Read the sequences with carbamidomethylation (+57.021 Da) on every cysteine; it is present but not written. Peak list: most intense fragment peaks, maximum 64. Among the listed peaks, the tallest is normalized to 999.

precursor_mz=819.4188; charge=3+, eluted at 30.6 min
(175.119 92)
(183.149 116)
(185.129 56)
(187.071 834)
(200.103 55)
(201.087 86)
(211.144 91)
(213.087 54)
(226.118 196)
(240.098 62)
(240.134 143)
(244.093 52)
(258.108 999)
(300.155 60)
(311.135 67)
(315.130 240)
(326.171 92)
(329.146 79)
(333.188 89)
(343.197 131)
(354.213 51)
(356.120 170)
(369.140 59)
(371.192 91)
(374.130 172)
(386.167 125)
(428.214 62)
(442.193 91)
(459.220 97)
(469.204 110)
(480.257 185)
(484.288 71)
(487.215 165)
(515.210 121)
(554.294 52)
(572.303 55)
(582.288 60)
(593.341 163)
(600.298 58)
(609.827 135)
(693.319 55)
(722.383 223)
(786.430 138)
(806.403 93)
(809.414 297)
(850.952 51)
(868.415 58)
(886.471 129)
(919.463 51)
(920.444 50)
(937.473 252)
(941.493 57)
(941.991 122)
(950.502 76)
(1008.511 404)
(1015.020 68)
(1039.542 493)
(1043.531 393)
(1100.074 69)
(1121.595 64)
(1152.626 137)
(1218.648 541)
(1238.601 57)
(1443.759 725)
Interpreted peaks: y1 at 175.119; int(PL-CO) at 183.149; int(AL) at 185.129; b2 at 187.071; int(QA) at 200.103; int(EA) at 201.087; int(PL) at 211.144; int(PQ) at 226.118; b3-H2O at 240.098; b3 at 258.108; int(LGE) at 300.155; int(EQA-H2O) at 311.135; int(GEQ) at 315.130; int(EQA) at 329.146; y3 at 333.188; a4 at 343.197; int(KPQ) at 354.213; b4 at 371.192; int(GEQA) at 386.167; b5 at 428.214; y4 at 480.257; y5 at 593.341; y11^2+ at 609.827; y6 at 722.383; y14^2+ at 786.430; y7 at 809.414; y15^2+ at 850.952; y16^2+ at 886.471; y8-H2O at 919.463; y8-NH3 at 920.444; y8 at 937.473; y17-H2O^2+ at 941.493; y17-NH3^2+ at 941.991; y17^2+ at 950.502; y9 at 1008.511; y18^2+ at 1015.020; y19^2+ at 1043.531; y20^2+ at 1100.074; y10 at 1121.595; y11 at 1218.648; b12 at 1238.601; y13 at 1443.759
Peptide call: GEALGEQAEKPQPLAQSEIFSAR (confident)
Modified residues: none | Calculated monoisotopic mass: 2455.2343 Da | Backbone bonds with an ion: 19 of 22 | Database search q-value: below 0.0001 | Protein match: MoxR-like ATPase (VSAL_II0527, B6ERE8) | Protein positions: 187-209 | Neutral mass: 2455.235 Da | Order not shown by the fragments: G1-E2, P11-Q12, S21-A22

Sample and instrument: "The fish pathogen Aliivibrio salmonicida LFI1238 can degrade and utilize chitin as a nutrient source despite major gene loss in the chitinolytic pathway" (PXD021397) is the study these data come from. The sample comes from Aliivibrio salmonicida LFI1238. Conditions of this sample: strain: LFI1238; medium: minimal medium with 1% beta-chitin as sole carbon source; time: mid-exponential phase. Digested with trypsin. The instrument in this experiment was Q Exactive; ions were fragmented by HCD.